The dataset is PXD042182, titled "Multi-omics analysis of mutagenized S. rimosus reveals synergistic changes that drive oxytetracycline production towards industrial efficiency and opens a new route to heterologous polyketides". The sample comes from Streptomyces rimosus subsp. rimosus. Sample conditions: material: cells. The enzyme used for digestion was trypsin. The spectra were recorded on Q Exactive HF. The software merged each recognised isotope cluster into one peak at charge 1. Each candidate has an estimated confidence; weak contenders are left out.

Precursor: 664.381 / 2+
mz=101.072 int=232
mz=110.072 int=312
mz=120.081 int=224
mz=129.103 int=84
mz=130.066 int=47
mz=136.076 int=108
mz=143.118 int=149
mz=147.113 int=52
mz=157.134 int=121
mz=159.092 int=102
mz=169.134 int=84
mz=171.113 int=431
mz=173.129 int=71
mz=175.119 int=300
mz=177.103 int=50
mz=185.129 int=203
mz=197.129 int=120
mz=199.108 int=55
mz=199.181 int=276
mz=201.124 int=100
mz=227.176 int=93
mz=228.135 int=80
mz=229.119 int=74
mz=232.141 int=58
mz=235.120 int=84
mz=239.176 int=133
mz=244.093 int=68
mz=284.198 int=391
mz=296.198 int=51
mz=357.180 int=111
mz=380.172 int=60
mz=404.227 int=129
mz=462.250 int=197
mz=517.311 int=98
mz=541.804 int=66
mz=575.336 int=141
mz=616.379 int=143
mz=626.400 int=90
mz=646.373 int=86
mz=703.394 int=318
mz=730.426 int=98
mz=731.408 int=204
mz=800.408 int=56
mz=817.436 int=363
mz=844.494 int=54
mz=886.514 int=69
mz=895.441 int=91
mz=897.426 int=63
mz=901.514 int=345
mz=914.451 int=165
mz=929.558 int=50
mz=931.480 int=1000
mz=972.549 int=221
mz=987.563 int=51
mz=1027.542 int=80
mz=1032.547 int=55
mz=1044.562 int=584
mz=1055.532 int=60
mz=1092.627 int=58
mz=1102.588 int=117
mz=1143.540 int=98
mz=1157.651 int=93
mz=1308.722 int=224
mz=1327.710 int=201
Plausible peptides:
1. VAIINNGALGMVR (confidence 0.99)
PTMs: none; Elemental formula: C57H102N18O16S; Monoisotopic mass: 1326.7442 Da; Intensity explained: 51%; Bond coverage: 9 of 12; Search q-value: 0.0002; From protein: Acetolactate synthase (ilvB2, A0ABY3YXL5); Position in protein: 495-507; Organism: Streptomyces rimosus
Fragment ions: 143.12 -> a2+, 157.13 -> AI-CO internal, 171.11 -> b2+, 175.12 -> y1+, 185.13 -> AI internal, 199.18 -> II-CO internal, 227.18 -> II internal, 228.14 -> IN internal, 284.20 -> b3+, 462.25 -> y4+, 575.34 -> y5+, 646.37 -> y6+, 703.39 -> y7+, 800.41 -> y8-NH3+, 817.44 -> y8+, 914.45 -> y9-NH3+, 931.48 -> y9+, 1027.54 -> y10-NH3+, 1044.56 -> y10+, 1157.65 -> y11+